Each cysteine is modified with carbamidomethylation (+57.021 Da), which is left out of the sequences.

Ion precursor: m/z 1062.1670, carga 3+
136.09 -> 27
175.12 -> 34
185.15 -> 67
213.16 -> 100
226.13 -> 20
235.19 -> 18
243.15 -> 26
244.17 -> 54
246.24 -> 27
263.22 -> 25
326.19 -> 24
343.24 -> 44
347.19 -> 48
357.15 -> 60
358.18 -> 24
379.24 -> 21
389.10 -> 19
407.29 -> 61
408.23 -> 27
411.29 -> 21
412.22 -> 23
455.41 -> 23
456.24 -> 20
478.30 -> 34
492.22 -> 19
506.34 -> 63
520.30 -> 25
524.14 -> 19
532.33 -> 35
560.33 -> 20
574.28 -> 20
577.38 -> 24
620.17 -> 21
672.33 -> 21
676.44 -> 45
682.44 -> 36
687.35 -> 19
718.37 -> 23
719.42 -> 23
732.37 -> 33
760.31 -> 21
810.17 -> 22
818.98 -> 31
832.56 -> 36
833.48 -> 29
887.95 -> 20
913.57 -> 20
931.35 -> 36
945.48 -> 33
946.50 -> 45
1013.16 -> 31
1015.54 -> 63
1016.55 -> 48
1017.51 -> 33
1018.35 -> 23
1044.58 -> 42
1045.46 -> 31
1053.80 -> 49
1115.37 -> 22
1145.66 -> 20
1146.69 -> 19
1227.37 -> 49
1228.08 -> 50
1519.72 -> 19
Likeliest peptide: LVIENYPQGESEMVTMPNHPNKPEMGSR
Chance of being right: 90%
Mods: none; Chemical formula: C135H214N38O45S3; Mass error: +0.1 ppm; Intensity explained: 30%; Backbone bonds with an ion: 9 of 27; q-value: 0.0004; Neutral mass: 3183.479 Da
Fragment matches: 213.16 = b2; 185.15 = a2; 1015.54 = y9; 244.17 = y2-H2O; 1227.37 = y22²⁺; 1016.55 = y9 iso1; 676.44 = y6; 682.44 = y12²⁺; 175.12 = y1; 732.37 = b6; 136.09 = imm(Y); 326.19 = b3; 455.41 = b4; 913.57 = y16²⁺

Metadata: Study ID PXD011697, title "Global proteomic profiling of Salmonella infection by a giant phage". The origin of the sample is Salmonella phage SPN3US. Sample details: material: cells; medium: M9CA medium with glucose. Protease used: trypsin. Instrument | Orbitrap Fusion Lumos. Fragment masses are of low resolution, good to about 0.5 m/z.